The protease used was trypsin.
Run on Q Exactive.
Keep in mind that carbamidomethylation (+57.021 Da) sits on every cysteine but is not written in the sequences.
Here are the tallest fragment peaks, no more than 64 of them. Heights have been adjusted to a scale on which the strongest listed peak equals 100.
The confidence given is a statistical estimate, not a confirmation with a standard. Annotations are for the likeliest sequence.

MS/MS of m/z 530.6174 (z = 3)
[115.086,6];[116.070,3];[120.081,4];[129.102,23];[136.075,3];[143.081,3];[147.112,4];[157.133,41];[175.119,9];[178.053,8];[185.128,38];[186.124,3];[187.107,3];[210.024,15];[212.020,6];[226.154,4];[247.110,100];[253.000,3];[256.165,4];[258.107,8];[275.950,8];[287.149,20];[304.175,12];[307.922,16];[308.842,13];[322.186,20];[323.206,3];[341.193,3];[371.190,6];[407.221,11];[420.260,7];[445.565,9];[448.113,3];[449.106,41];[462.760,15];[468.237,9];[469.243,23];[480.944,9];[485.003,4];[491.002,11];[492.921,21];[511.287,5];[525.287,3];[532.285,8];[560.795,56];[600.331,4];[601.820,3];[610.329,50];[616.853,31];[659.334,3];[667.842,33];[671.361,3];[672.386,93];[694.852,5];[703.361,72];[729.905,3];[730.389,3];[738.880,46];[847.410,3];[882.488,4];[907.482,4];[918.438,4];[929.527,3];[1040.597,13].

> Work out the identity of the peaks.
175.12 (y1), 322.19 (y2), 468.24 (y8^2), 532.29 (y9^2), 560.80 (y10^2), 610.33 (y11^2), 667.84 (y12^2), 445.57 (y12^3), 703.36 (y13^2), 469.24 (y13^3), 738.88 (y14^2), 492.92 (y14^3), 185.13 (b2), 256.17 (b3), 371.19 (b4), 304.18 (y2-H2O), 847.41 (y7-NH3), 918.44 (y8-NH3), 601.82 (y11-NH3^2), 659.33 (y12-NH3^2), 694.85 (y13-NH3^2), 157.13 (a2), 115.09 (AA-CO internal), 143.08 (AA internal), 186.12 (GK internal), 258.11 (AAD internal), 120.08 (imm(F))

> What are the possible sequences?
#1 LAADVGKAGAEREFR [almost certain]